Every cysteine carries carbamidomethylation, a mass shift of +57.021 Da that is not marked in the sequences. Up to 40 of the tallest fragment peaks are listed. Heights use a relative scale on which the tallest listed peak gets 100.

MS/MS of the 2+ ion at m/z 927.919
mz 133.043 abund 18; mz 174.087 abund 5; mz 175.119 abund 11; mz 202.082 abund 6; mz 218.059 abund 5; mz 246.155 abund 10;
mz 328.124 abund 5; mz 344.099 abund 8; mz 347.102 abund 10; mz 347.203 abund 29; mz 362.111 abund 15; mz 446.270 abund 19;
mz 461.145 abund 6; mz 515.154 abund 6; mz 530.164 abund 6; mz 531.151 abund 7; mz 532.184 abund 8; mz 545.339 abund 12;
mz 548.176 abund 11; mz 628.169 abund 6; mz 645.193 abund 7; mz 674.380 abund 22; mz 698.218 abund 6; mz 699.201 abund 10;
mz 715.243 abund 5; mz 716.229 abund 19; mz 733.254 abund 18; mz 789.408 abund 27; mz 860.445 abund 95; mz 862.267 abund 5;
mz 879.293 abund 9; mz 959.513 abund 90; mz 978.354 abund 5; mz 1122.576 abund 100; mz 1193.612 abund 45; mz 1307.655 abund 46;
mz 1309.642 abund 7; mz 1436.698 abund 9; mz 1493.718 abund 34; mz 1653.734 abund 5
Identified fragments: y1 = 175.12, y2 = 246.16, y3 = 347.20, y4 = 446.27, y5 = 545.34, y6 = 674.38, y7 = 789.41, y8 = 860.45, y9 = 959.51, y10 = 1122.58, y11 = 1193.61, y12 = 1307.66, y13 = 1436.70, y14 = 1493.72, b2 = 202.08, b3 = 362.11, b5 = 548.18, b7 = 733.25, b3-H2O = 344.10, b5-H2O = 530.16, b5-NH3 = 531.15, b6-NH3 = 645.19, b7-H2O = 715.24, b7-NH3 = 716.23, b8-NH3 = 879.29, b9-NH3 = 978.35, a2 = 174.09, int(CG) = 218.06, int(CGE) = 347.10, int(CGEN) = 461.15, imm(C(cam)) = 133.04
Potential peptides:
* NSCGENAYVADEVVTAR: very strong
PTMs: only the fixed ones
Chemical formula: C75H119N23O30S
Calculated mass: 1853.8214 Da
Intensity explained: 92%
Bonds covered: 15 of 16
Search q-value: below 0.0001
Observed mass: 1853.823 Da
Order not fixed by the main ion series: N1-S2

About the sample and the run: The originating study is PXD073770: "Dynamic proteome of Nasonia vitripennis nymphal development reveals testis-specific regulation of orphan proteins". The sample originates from Nasonia vitripennis. Cleavage enzyme: trypsin. Instrument used: Q Exactive HF.